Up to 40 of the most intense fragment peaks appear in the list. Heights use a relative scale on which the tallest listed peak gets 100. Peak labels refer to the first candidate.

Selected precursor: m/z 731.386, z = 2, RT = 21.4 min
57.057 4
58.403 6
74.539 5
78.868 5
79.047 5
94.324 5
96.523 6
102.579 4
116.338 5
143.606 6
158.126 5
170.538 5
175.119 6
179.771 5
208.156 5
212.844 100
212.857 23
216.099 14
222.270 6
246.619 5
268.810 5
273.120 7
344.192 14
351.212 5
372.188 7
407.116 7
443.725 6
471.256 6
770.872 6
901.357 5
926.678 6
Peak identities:
344.192 a_4+
216.099 b_2+
372.188 b_4+
273.120 b_3+
471.256 b_5+
175.119 y_1+
Rank 1: SQGVVVTTSANKDR
Assignment confidence: good
Mods: none; Elemental formula: C59H104N20O23; Calculated mass: 1460.7583 Da; Share of listed intensity explained: 18%; Bond coverage: 5 of 13; Protein match: Aldose reductase (CNAG_05521, J9VWX4); Residues: 238-251; Protein's organism: Cryptococcus neoformans; Precursor neutral mass: 1460.757 Da

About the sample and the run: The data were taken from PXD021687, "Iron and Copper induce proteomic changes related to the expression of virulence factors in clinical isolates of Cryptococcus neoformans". The analysed material came from Cryptococcus neoformans VNI. Sample details: strain: clinical isolate 2807 (VNI); material: cytoplasmic protein extract of yeast cells; medium: minimal medium. Digestion: trypsin. Tandem mass spectra were obtained on Q Exactive HF.